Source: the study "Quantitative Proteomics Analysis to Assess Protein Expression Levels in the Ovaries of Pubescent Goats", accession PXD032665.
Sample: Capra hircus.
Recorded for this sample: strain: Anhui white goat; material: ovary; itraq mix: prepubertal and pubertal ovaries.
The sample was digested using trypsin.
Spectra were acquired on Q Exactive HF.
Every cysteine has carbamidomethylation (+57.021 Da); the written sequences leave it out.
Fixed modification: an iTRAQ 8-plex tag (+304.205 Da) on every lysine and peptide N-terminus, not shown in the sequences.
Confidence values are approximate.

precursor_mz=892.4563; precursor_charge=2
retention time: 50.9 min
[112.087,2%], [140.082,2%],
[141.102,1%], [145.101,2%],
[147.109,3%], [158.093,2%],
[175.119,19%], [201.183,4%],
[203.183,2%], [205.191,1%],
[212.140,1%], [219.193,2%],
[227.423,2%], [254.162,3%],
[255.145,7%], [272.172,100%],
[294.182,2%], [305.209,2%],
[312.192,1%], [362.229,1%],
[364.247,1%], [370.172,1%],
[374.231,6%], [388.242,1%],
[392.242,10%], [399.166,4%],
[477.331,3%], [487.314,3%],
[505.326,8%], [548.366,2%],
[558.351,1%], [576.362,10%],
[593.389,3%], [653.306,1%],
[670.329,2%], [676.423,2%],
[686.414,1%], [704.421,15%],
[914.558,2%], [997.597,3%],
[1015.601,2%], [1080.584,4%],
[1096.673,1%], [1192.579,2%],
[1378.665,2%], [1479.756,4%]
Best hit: TWGPEQVCSFLR - 90%
Calculated mass: 1782.9030 Da; Precursor mass error: -2.8 ppm; Share of listed intensity explained: 10%; Precursor neutral mass: 1782.898 Da; Order taken from the database: G3-L11
Fragment matches:
[112.087,2%] <R-NH3 immonium>, [140.082,2%] <n/a>,
[141.102,1%] <n/a>, [145.101,2%] <n/a>,
[147.109,3%] <n/a>, [158.093,2%] <y1-NH3>,
[175.119,19%] <y1>, [201.183,4%] <n/a>,
[203.183,2%] <n/a>, [205.191,1%] <n/a>,
[212.140,1%] <n/a>, [219.193,2%] <n/a>,
[227.423,2%] <n/a>, [254.162,3%] <n/a>,
[255.145,7%] <n/a>, [272.172,100%] <n/a>,
[294.182,2%] <n/a>, [305.209,2%] <n/a>,
[312.192,1%] <n/a>, [362.229,1%] <n/a>,
[364.247,1%] <n/a>, [370.172,1%] <n/a>,
[374.231,6%] <n/a>, [388.242,1%] <n/a>,
[392.242,10%] <n/a>, [399.166,4%] <n/a>,
[477.331,3%] <n/a>, [487.314,3%] <n/a>,
[505.326,8%] <n/a>, [548.366,2%] <n/a>,
[558.351,1%] <n/a>, [576.362,10%] <n/a>,
[593.389,3%] <n/a>, [653.306,1%] <n/a>,
[670.329,2%] <n/a>, [676.423,2%] <n/a>,
[686.414,1%] <n/a>, [704.421,15%] <n/a>,
[914.558,2%] <n/a>, [997.597,3%] <n/a>,
[1015.601,2%] <n/a>, [1080.584,4%] <n/a>,
[1096.673,1%] <n/a>, [1192.579,2%] <y10>,
[1378.665,2%] <y11>, [1479.756,4%] <n/a>
Apparently also in the isolation window: SLAQPLTVPWDPR [z=2] - y2 272.172, b2 505.326, b3 576.362, y5 670.329, b4 704.421, b6 914.558, y9 1080.584